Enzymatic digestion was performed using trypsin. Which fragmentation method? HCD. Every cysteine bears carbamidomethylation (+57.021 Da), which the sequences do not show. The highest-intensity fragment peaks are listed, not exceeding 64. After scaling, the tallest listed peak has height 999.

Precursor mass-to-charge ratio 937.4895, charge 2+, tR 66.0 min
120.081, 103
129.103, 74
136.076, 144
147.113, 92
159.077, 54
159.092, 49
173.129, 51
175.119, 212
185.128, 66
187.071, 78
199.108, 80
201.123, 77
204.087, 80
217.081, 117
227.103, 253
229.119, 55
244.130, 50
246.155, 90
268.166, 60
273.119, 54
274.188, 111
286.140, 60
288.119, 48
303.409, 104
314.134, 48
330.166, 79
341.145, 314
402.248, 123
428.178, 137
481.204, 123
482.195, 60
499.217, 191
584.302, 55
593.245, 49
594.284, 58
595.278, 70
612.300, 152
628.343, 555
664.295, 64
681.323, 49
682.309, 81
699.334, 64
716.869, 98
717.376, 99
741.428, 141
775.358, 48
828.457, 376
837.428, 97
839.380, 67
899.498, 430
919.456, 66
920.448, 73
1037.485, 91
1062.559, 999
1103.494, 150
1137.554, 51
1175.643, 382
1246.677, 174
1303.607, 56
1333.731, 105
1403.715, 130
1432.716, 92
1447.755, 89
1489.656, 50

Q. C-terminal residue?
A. The residue is arginine (R).

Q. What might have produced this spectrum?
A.
1. LSPENSAIYASLPEGVAR [near certain]

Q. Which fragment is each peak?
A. 1062.559 y10+; 628.343 y6+; 899.498 y9+; 1175.643 y11+; 828.457 y8+; 341.145 int(PEN); 227.103 int(PE); 175.119 y1+; 499.217 int(PENSA); 1246.677 y12+; 612.300 int(PENSAI); 136.076 immonium Y; 741.428 y7+; 428.178 int(SPEN); 402.248 y4+; 837.428 y16++; 246.155 y2+; 1447.755 y14+; 682.309 b7-NH3+; 199.108 int(PE-CO); 187.071 int(EG); 201.123 b2+; 185.128 int(AI); 699.334 b7+; 286.140 int(EGV); 273.119 int(NSA); 159.077 int(SA); 173.129 a2+; 681.323 b7-H2O+; 314.134 int(SPE)

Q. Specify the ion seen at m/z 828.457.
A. m/z: 828.457 | Ion: y8+ | Description: the last 8 residues (SLPEGVAR), charge 1+

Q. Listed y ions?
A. y1, y2, y4, y6, y7, y8, y9, y10, y11, y12, y14 and y16.

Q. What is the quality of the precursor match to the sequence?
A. m/z (calc) = 937.4863; error = +3.4 ppm.